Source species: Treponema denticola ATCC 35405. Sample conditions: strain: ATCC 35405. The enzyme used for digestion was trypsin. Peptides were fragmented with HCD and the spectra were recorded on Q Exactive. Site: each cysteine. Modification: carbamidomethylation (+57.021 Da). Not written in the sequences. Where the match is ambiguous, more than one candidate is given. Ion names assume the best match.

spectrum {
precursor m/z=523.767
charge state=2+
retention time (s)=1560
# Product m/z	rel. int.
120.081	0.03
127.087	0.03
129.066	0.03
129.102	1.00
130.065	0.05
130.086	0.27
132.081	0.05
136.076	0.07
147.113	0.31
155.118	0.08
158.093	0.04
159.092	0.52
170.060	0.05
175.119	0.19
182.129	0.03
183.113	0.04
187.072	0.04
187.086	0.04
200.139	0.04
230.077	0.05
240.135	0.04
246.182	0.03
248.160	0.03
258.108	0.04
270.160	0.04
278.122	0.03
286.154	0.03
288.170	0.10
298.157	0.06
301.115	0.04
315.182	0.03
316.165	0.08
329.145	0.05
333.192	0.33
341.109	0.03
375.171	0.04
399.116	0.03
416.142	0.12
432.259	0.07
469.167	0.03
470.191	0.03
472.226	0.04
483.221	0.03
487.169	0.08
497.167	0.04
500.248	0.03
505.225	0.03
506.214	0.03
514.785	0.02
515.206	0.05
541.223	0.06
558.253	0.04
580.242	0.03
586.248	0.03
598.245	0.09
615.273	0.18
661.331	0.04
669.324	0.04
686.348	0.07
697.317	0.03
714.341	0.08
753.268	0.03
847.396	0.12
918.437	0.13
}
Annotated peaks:
| m/z | ion |
|---|---|
| 147.113 | y1 +K |
| 333.192 | y2 +W |
| 432.259 | y3 +V |
| 661.331 | y5 +ND |
| 847.396 | y7 +GE |
| 918.437 | y8 +A |
| 200.139 | b2 +KA |
| 500.248 | b5 +GEN |
| 615.273 | b6 +D |
| 714.341 | b7 +V |
| 129.102 | y1-H2O |
| 130.086 | y1-NH3 |
| 315.182 | y2-H2O |
| 316.165 | y2-NH3 |
| 182.129 | b2-H2O |
| 183.113 | b2-NH3 |
| 240.135 | b3-NH3 |
| 483.221 | b5-NH3 |
| 598.245 | b6-NH3 |
| 697.317 | b7-NH3 |
| 686.348 | a7 |
| 129.066 | internal AG |
| 187.072 | internal GE |
| 230.077 | internal ND |
| 258.108 | internal AGE |
| 286.154 | internal VW |
| 301.115 | internal GEN |
| 329.145 | internal NDV |
| 416.142 | internal GEND |
| 159.092 | imm W |
Assignment: KAGENDVWK, 0.99
Formula: C46H71N13O15 | Theoretical neutral mass: 1045.5193 Da | Share of listed intensity explained: 71% | Backbone bonds with an ion: 7 of 8 | Taxon: Treponema denticola | Neutral mass: 1045.519 Da